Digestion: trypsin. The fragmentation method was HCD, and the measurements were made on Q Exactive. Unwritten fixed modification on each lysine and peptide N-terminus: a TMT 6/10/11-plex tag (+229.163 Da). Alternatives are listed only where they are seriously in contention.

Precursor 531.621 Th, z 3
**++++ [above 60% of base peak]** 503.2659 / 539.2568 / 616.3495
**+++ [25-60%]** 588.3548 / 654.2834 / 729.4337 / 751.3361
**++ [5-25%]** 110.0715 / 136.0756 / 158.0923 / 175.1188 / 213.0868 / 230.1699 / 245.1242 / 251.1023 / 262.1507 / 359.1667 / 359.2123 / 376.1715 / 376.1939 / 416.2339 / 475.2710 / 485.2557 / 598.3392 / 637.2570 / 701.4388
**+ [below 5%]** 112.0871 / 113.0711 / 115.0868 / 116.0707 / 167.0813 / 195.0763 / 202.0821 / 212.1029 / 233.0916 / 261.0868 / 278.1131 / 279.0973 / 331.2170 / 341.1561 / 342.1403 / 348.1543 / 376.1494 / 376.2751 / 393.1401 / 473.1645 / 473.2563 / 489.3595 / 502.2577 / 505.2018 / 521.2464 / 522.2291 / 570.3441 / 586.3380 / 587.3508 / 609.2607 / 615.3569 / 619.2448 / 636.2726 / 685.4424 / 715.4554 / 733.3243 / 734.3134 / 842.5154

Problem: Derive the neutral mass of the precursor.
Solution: 1591.841 Da [(m/z − 1.00728) × 3].

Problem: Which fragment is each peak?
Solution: [(112.0871, "imm R-NH3"), (136.0756, "imm Y"), (158.0923, "y1-NH3"), (175.1188, "y1"), (202.0821, "internal-NS"), (213.0868, "internal-PN[Deamidated]"), (230.1699, "intact tag"), (245.1242, "y2-NH3"), (251.1023, "internal-N[Deamidated]Y-CO"), (262.1507, "y2"), (278.1131, "internal-YN"), (279.0973, "internal-N[Deamidated]Y"), (331.2170, "a1"), (359.1667, "y3-NH3"), (359.2123, "b1"), (376.1494, "internal-PN[Deamidated]Y"), (376.1715, "y6++"), (376.1939, "y3"), (393.1401, "internal-N[Deamidated]YN"), (416.2339, "b2"), (475.2710, "a3"), (485.2557, "b3-H2O"), (503.2659, "b3"), (521.2464, "y4-H2O"), (522.2291, "y4-NH3"), (539.2568, "y4"), (588.3548, "a4"), (598.3392, "b4-H2O"), (616.3495, "b4"), (636.2726, "y5-H2O"), (637.2570, "y5-NH3"), (654.2834, "y5"), (701.4388, "a5"), (729.4337, "b5"), (733.3243, "y6-H2O"), (734.3134, "y6-NH3"), (751.3361, "y6"), (842.5154, "b6")]

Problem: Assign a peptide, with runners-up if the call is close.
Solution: EGSLLLPN[Deamidated]YNSR, high

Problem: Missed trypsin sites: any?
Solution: Missed sites: 0.